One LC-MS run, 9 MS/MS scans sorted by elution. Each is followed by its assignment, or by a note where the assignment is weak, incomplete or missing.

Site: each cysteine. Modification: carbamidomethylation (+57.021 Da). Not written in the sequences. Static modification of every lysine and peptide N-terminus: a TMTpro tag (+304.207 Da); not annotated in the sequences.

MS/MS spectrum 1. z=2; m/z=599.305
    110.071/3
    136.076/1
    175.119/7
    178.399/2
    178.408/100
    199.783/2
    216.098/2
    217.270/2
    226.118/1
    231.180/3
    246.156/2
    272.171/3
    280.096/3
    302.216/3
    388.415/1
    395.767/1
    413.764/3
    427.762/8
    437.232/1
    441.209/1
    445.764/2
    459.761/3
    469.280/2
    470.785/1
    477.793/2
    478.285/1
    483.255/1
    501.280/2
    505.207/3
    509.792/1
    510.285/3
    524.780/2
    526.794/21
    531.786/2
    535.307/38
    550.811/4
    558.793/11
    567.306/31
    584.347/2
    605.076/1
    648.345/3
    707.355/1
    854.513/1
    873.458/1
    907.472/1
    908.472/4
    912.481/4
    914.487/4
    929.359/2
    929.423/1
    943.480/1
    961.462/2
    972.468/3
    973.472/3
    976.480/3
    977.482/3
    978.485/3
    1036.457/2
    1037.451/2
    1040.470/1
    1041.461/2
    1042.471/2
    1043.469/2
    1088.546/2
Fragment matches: nothing assigned
Peptide: unknown

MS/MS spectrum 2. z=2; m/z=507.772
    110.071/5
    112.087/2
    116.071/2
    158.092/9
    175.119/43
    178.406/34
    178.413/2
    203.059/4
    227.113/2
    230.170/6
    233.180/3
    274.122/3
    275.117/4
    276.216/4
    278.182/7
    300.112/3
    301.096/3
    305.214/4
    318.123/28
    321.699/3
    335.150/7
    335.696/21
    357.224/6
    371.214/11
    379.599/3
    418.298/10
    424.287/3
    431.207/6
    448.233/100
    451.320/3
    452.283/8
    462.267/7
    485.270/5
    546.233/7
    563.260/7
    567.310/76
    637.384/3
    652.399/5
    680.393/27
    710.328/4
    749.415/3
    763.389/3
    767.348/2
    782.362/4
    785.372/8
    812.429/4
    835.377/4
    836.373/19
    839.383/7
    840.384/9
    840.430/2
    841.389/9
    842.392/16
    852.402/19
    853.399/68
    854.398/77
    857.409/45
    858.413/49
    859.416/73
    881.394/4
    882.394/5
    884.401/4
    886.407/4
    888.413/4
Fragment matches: nothing assigned
Peptide: unknown

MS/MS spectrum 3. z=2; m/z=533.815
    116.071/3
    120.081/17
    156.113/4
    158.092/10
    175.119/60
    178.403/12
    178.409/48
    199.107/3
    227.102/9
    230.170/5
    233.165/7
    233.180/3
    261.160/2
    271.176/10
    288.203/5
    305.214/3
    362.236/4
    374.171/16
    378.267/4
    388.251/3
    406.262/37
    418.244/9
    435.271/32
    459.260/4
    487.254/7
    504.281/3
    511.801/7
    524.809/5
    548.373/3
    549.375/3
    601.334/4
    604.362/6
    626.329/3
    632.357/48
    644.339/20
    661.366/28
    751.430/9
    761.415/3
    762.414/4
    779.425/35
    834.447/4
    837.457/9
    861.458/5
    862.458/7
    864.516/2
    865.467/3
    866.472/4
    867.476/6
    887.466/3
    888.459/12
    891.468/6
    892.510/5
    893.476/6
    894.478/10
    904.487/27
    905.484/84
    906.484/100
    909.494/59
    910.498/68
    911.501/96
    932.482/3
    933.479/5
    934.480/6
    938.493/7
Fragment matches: nothing assigned
Peptide: none found

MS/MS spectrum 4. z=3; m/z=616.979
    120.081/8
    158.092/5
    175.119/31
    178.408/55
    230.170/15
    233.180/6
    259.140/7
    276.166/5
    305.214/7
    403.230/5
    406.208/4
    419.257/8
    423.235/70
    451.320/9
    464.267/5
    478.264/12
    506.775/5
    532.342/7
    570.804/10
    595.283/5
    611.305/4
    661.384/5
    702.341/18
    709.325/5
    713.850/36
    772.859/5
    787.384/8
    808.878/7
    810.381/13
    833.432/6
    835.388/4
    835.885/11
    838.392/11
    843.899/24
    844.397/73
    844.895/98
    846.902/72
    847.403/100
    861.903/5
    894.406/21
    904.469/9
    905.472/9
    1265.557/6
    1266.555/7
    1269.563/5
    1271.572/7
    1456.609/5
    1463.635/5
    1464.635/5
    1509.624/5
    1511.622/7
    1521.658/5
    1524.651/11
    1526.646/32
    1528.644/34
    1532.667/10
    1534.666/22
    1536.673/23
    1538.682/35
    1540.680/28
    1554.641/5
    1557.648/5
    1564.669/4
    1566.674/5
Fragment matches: nothing assigned
Peptide: unassigned

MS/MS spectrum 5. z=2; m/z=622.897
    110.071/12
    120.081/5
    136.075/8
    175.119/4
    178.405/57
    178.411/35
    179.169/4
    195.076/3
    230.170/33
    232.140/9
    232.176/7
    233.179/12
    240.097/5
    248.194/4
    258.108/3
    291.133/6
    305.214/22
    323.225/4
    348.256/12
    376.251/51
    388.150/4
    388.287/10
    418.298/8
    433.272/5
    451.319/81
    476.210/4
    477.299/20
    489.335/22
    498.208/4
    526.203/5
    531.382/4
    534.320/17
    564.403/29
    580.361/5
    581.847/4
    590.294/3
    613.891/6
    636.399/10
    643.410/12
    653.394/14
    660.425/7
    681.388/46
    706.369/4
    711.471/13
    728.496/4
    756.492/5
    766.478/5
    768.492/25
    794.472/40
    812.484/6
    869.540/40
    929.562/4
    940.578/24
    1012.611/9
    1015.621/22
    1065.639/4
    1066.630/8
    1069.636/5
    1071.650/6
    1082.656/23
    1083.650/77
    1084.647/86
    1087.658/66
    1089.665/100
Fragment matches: nothing assigned
Peptide: unassigned

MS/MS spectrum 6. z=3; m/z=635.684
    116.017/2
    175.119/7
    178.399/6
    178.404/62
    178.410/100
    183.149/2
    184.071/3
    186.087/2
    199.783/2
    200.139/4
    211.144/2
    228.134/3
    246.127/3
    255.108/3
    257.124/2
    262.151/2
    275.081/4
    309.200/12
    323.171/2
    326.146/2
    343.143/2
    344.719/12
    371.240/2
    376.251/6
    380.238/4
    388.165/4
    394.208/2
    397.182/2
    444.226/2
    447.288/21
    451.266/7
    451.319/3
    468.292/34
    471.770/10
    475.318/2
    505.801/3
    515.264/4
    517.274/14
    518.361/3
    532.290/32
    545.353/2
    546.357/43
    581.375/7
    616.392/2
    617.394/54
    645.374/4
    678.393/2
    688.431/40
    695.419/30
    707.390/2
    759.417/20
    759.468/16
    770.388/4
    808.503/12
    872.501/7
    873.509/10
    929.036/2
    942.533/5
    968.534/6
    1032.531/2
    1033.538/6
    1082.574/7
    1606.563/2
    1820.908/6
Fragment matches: nothing assigned
Peptide: unknown

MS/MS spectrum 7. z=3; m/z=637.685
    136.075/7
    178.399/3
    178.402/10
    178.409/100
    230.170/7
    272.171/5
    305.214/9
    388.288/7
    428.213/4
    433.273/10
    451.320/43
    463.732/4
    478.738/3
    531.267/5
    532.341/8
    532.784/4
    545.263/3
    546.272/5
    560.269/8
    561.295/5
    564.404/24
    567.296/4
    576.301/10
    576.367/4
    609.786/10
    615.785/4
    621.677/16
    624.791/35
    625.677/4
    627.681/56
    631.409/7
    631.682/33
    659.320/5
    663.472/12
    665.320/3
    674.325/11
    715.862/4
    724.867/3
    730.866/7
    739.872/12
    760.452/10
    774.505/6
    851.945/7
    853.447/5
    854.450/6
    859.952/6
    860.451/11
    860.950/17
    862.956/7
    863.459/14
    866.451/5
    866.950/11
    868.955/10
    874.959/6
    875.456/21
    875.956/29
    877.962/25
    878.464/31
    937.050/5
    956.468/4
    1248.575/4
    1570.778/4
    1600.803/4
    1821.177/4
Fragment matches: nothing assigned
Peptide: no reliable match

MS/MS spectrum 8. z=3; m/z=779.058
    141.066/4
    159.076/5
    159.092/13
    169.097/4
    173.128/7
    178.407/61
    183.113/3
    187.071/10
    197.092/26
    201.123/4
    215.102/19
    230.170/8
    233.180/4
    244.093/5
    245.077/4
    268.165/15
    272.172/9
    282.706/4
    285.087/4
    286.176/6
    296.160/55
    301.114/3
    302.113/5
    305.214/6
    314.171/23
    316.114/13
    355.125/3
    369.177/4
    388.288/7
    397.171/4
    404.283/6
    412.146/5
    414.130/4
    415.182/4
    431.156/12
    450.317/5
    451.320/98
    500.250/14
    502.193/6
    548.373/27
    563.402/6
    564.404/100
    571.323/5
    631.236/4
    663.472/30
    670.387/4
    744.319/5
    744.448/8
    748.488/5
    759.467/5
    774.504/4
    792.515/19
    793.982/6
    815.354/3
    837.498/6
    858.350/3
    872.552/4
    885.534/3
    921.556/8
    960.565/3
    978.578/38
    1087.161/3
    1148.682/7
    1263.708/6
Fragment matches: nothing assigned
Peptide: unassigned

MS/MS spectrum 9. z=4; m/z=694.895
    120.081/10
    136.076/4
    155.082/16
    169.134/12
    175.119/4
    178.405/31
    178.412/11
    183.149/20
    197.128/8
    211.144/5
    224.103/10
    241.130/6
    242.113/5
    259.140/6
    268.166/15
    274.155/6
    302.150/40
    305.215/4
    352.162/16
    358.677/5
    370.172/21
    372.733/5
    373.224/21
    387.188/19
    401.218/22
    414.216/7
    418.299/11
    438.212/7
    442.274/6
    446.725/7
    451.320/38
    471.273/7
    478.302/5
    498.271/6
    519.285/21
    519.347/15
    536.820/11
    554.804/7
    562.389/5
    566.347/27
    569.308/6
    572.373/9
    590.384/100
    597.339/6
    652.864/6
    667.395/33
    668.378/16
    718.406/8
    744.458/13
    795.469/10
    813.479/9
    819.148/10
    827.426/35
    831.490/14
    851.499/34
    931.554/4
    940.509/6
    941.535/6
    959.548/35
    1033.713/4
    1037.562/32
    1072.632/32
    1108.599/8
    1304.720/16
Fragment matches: nothing assigned
Peptide: unassigned

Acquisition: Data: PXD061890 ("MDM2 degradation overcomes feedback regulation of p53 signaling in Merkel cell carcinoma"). Derived from Homo sapiens. The study tests whether degrading MDM2 (KTX-049, KT-253) activates p53 more potently than inhibiting it (DS-3032) in Merkel cell carcinoma. In this dataset, virus-positive MCC cell lines MKL-1 and WaGa were treated in triplicate with DMSO, KTX-049 or DS-3032 for 1 or 24 h. Their proteomes were profiled by TMT multiplexing, with each run being one fraction of a cell-line plex. Proteins were digested with trypsin. Acquisition details: instrument Orbitrap Fusion Lumos, fragmentation HCD.